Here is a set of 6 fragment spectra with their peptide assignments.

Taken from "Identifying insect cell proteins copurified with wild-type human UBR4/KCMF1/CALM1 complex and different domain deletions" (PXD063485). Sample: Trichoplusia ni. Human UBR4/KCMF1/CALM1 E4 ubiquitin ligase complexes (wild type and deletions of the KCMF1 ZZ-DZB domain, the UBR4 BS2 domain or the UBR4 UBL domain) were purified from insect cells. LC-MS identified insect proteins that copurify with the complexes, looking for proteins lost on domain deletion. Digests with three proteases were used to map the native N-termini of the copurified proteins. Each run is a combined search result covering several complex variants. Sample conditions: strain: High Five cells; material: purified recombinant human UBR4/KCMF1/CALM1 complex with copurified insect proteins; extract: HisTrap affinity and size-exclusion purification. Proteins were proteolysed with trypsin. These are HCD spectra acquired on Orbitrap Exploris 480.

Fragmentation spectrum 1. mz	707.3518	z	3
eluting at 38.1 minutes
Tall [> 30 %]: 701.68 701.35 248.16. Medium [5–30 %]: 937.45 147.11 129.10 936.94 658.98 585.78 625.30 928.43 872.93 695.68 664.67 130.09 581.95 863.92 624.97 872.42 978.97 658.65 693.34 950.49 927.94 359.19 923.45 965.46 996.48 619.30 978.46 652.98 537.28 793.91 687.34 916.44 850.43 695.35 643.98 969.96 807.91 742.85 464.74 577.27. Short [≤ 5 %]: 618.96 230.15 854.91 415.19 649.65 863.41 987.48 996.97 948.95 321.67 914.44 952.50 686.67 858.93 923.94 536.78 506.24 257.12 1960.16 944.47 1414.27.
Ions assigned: y1 +K = 147.11 | y2 +T = 248.16 | y4 +EE = 506.24 | y8 = 950.49 | b3 +ERE = 415.19 | b5++ +AR = 321.67 | b9++ = 585.78 | b13++ = 807.91 | b14++ +E = 872.42 | b15++ +E = 936.94 | b16++ +T = 987.48 | y1-H2O = 129.10 | y1-NH3 = 130.09 | y2-H2O = 230.15 | y3-H2O = 359.19 | b5-NH3 = 625.30 | b9-NH3++ = 577.27 | b12-NH3++ = 742.85 | b14-H2O++ = 863.41 | b14-NH3++ = 863.92 | b15-H2O++ = 927.94 | b15-NH3++ = 928.43 | b16-H2O++ = 978.46 | b16-NH3++ = 978.97 | prec-H2O+++ = 701.35 | prec-NH3+++ = 701.68 | b14++ M+1 = 872.93 | b15++ M+1 = 937.45
Call: EREARERQDVMTLEETK
Certainty: 0.90
Other contenders: none in contention
Molecular formula: C85H146N28O33S
Theoretical neutral mass: 2119.0328 Da

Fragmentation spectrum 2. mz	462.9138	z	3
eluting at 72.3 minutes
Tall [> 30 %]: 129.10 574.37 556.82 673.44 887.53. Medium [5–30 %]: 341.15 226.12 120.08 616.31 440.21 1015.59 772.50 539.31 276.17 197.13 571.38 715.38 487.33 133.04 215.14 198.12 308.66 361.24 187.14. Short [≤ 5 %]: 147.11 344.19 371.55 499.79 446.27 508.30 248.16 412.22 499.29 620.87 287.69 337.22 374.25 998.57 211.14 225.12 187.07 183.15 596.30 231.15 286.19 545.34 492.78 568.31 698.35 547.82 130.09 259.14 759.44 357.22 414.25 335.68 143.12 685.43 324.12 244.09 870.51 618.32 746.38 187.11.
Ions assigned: y1 +K = 147.11 | y2 +T = 248.16 | y3 +I = 361.24 | y5 +PI = 571.38 | y5++ = 286.19 | y6 +N = 685.43 | y1-H2O = 129.10 | y1-NH3 = 130.09 | b2-H2O = 225.12 | a2 = 215.14 | immonium C(cam) = 133.04
Call: ELEGIC[Carbamidomethyl]NPIITK
Certainty: 0.90
Other contenders: none in contention
Molecular formula: C60H103N15O20S
Theoretical neutral mass: 1385.7225 Da

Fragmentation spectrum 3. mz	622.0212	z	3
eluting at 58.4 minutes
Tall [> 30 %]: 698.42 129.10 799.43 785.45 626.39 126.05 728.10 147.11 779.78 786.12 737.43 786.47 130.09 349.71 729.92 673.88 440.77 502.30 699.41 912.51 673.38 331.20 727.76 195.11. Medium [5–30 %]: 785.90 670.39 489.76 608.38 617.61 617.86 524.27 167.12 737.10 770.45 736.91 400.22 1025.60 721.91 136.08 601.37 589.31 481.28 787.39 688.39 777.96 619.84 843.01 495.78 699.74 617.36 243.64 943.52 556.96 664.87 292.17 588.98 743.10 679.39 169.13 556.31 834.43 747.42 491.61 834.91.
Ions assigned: y1 +K = 147.11 | y6 = 502.30 | y8 +PV = 698.42 | y8++ = 349.71 | y9 +S = 785.45 | y11 +SA = 943.52 | y14++ +PPT = 619.84 | b6 = 626.39 | y1-H2O = 129.10 | y1-NH3 = 130.09 | b6-H2O = 608.38 | b10-H2O++ = 495.78
Call: KPLSVTPPTSASPVAAAAAK
Certainty: 0.90
Other contenders: none in contention
Molecular formula: C83H142N22O26
Theoretical neutral mass: 1863.0466 Da

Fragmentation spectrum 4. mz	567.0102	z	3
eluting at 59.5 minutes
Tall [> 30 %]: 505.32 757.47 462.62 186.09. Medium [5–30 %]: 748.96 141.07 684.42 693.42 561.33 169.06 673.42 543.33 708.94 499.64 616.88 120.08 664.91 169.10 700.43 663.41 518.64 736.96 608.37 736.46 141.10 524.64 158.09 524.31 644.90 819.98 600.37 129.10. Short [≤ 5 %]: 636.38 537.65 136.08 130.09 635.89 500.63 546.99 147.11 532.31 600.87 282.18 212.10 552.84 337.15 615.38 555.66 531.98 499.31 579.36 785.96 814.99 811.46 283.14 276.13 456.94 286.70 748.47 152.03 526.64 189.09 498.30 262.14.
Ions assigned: y1 +K = 147.11 | y4++ +RIR = 286.70 | y9++ = 616.88 | y10++ +L = 673.42 | y11++ +A = 708.94 | y12++ +P = 757.47 | y12+++ = 505.32 | y13+++ +N = 543.33 | b2 +AN = 186.09 | b3 +P = 283.14 | y1-H2O = 129.10 | y1-NH3 = 130.09 | y5-NH3 = 684.42 | y9-NH3++ = 608.37 | y10-NH3++ = 664.91 | y11-NH3++ = 700.43 | y12-H2O++ = 748.47 | y12-NH3++ = 748.96 | b2-NH3 = 169.06 | b4-NH3 = 337.15 | a2 = 158.09 | prec-NH3+++ = 561.33 | internal PA-CO = 141.10 | internal PA = 169.10 | internal NP = 212.10 | internal PAL = 282.18 | immonium Y = 136.08
Call: ANPALYVLRERIRK
Certainty: 0.90
Other contenders: none in contention
Molecular formula: C76H131N25O19
Theoretical neutral mass: 1698.0053 Da

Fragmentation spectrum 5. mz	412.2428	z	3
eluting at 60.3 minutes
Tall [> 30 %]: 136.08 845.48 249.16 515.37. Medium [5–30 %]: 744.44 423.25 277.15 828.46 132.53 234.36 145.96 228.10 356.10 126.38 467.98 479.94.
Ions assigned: y4 = 515.37 | y6 +ND = 744.44 | y7 +T = 845.48 | y7++ = 423.25 | b2 +LY = 277.15 | y7-NH3 = 828.46 | a2 = 249.16 | immonium Y = 136.08
Call: LYITNDVRLK
Certainty: 0.90
Other contenders: none in contention
Molecular formula: C56H95N15O16
Theoretical neutral mass: 1233.7081 Da

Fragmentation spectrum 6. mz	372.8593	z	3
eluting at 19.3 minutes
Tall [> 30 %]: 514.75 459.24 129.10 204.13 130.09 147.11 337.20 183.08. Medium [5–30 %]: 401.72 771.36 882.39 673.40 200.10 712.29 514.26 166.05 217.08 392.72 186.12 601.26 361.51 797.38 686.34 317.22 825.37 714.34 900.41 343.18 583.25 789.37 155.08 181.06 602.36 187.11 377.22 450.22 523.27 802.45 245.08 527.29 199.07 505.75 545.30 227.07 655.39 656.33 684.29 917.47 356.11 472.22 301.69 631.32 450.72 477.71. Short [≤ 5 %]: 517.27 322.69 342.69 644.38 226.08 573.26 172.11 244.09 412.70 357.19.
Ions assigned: y1 +K = 147.11 | y2 +G = 204.13 | y3 +L = 317.22 | y5 +RE = 602.36 | y5++ = 301.69 | y6 +A = 673.40 | y6++ = 337.20 | y7 +E = 802.45 | y7++ = 401.72 | y8 +D = 917.47 | y8++ = 459.24 | y9++ +Q = 523.27 | b2 +AQ = 200.10 | y1-H2O = 129.10 | y1-NH3 = 130.09 | y2-H2O = 186.12 | y2-NH3 = 187.11 | y6-H2O = 655.39 | y7-H2O++ = 392.72 | y8-NH3++ = 450.72 | y9-H2O++ = 514.26 | y9-NH3++ = 514.75 | b2-NH3 = 183.08 | a2 = 172.11 | internal DE-CO = 217.08 | internal DE-H2O = 227.07 | internal QD = 244.09 | internal DE = 245.08 | internal EAR = 357.19 | internal DEAR = 472.22
Call: AQDEARELGK
Certainty: 0.99
Other contenders: none in contention
Molecular formula: C45H77N15O18
Theoretical neutral mass: 1115.5571 Da